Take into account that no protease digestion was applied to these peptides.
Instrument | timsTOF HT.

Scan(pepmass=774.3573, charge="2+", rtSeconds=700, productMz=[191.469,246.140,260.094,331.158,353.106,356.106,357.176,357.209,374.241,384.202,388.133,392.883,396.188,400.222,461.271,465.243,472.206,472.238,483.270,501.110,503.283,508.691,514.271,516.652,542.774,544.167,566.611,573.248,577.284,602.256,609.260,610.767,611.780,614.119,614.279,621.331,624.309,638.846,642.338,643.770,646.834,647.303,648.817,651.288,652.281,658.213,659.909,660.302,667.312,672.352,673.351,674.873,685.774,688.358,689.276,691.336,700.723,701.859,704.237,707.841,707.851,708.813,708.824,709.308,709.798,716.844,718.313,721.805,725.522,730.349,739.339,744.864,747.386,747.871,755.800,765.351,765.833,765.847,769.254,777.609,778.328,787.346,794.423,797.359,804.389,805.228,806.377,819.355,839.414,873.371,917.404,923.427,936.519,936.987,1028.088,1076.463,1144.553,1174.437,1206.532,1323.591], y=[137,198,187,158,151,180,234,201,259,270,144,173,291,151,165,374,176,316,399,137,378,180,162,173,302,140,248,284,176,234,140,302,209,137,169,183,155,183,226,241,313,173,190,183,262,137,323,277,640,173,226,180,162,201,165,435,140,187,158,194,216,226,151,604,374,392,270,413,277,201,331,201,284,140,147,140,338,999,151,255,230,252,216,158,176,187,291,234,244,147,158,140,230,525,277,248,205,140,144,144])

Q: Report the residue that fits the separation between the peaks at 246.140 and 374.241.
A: Between the peaks lies a gap of 128.101, matching lysine (K), for which the residue mass is 128.095.

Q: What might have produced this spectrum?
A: DVKEAEDEEEKNL (confidence 0.99)

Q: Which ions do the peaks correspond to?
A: 765.847 = p-NH3²⁺, 667.312 = y11²⁺, 716.844 = y12²⁺, 503.283 = y4, 472.238 = b4, 374.241 = y3, 787.346 = b7, 1076.463 = y9, 708.813 = b12²⁺, 357.209 = y3-NH3, 246.140 = y2, 707.841 = y12-H2O²⁺, 765.351 = p-H2O²⁺

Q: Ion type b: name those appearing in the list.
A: b4, b7 and b12.